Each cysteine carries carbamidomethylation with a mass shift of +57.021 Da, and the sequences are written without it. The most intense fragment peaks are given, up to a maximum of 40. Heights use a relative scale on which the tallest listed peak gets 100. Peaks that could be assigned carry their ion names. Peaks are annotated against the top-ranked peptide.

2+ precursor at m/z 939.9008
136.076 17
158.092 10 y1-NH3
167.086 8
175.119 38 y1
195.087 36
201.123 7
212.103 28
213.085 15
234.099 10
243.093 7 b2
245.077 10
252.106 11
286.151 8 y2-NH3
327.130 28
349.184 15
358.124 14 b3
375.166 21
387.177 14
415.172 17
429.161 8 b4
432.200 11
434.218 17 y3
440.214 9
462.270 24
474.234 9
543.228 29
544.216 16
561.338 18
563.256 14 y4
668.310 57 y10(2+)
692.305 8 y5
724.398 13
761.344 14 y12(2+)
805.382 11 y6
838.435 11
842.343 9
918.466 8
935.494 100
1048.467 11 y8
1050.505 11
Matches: {"(ac)-AEDADMRNELEEMQR": 0.99}
Mods: acetylation on the N-terminus | Calculated mass: 1877.7884 Da | Share of listed intensity explained: 30% | From protein: Synaptosomal-associated protein 25 (Snap25, P60879) | Precursor neutral mass: 1877.787 Da | Residues the ladder does not order: A1-E2, M6-R7, N8-E9, M13-Q14
Another precursor seems to contribute: HGGYQPSDEHKTDLNPDNLQGGDDLDPNYVLSSR (4+), giving b2 195.087, b3 252.106, y3 349.184, b4 415.172, b5 543.228, y5 561.338, y6 724.398, y7 838.435, b8 842.343, y8 935.494

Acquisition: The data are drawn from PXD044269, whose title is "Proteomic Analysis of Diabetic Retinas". Species sampled: Mus musculus. Conditions of this sample: strain: C57BL/6J; material: retina; extract: global proteome (no glycan enrichment). Protease used: trypsin. The measurements used LTQ Orbitrap Velos as the mass spectrometer and HCD for fragmentation.